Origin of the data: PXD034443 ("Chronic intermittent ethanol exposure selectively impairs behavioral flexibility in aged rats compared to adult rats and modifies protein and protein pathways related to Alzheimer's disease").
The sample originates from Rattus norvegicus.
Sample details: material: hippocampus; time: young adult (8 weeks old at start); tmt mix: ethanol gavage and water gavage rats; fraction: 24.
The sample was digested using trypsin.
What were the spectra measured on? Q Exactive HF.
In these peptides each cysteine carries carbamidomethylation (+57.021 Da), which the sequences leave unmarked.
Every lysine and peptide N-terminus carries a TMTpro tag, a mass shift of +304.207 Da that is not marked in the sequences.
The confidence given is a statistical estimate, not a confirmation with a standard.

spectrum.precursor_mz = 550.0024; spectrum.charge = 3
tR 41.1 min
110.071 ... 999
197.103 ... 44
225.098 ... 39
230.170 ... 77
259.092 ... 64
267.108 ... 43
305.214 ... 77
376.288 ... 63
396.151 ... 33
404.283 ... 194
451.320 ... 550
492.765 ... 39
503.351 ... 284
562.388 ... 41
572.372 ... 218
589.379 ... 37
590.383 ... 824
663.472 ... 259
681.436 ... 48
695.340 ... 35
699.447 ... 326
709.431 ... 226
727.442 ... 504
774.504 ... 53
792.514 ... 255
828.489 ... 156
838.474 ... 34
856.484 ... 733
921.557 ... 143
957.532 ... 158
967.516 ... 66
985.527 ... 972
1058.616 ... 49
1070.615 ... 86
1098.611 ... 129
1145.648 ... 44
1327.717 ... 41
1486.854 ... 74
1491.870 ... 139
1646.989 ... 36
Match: VVSHEEIVK
Confidence: 99%
Other possibilities: none close
Theoretical neutral mass: 1646.9853 Da
Mass error: +0.1 ppm
Neutral mass: 1646.985 Da
Stretches of unproven order: none
Matched peaks: 110.071 = immonium H | 197.103 = int(SH-CO) | 225.098 = int(SH) | 259.092 = int(EE) | 267.108 = int(HE) | 305.214 = cleaved tag | 376.288 = a1 | 396.151 = int(HEE) | 404.283 = b1 | 451.320 = y1 | 503.351 = b2 | 562.388 = a3 | 572.372 = b3-H2O | 590.383 = b3 | 663.472 = y3 | 699.447 = a4 | 709.431 = b4-H2O | 727.442 = b4 | 774.504 = y4-H2O | 792.514 = y4 | 828.489 = a5 | 838.474 = b5-H2O | 856.484 = b5 | 921.557 = y5 | 957.532 = a6 | 967.516 = b6-H2O | 985.527 = b6 | 1058.616 = y6 | 1070.615 = a7 | 1098.611 = b7 | 1145.648 = y7